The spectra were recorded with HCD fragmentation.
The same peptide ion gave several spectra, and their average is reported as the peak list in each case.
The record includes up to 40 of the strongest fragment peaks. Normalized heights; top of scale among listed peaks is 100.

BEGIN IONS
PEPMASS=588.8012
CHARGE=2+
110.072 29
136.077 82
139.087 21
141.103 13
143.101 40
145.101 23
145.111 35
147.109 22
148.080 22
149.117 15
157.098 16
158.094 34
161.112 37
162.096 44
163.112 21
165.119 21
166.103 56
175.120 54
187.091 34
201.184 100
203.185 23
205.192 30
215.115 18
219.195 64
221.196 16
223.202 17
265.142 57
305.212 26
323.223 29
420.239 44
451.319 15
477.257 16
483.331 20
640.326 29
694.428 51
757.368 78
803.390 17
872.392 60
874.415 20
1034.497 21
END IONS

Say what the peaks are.
175.120 is y1, 757.368 is y7, 420.239 is b1, 477.257 is b2, 640.326 is b3, 803.390 is b4, 874.415 is b5, 158.094 is y1-NH3, 215.115 is y2-NH3, 136.077 is imm Y, 305.212 is cleaved tag

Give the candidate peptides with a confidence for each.
[iTRAQ8plex]-DGYYAAGR
Match probability: 99%

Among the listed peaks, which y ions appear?
y1 and y7.

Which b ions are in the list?
b1, b2, b3, b4 and b5.